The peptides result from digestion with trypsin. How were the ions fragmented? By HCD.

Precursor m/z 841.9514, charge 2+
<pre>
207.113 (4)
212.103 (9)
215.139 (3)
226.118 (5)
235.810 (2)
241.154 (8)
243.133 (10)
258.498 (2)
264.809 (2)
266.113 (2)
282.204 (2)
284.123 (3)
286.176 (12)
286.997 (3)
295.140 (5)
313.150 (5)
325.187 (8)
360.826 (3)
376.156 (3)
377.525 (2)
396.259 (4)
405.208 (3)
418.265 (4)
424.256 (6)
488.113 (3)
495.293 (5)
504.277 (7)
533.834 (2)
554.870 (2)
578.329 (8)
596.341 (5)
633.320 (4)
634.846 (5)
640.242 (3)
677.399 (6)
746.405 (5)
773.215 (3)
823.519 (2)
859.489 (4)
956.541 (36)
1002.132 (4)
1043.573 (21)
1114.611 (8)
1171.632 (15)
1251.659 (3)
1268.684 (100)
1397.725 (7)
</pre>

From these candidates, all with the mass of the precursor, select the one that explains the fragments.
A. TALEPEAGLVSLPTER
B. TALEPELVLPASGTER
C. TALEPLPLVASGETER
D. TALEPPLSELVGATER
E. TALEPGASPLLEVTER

TALEPGASPLLEVTER, labeled E.

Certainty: 99%
Fragment ions:
m/z 405.21: y(3)
m/z 504.28: y(4)
m/z 633.32: y(5)
m/z 746.41: y(6)
m/z 859.49: y(7)
m/z 956.54: y(8)
m/z 1043.57: y(9)
m/z 1114.61: y(10)
m/z 1171.63: y(11)
m/z 1268.68: y(12)
m/z 634.85: y(12) 2+
m/z 1397.73: y(13)
m/z 286.18: b(3)
m/z 1251.66: y(12)-NH3
m/z 215.14: internal LE-CO
m/z 226.12: internal PGA
m/z 243.13: internal LE
m/z 266.11: internal EPG-H2O
m/z 284.12: internal EPG
m/z 313.15: internal PGAS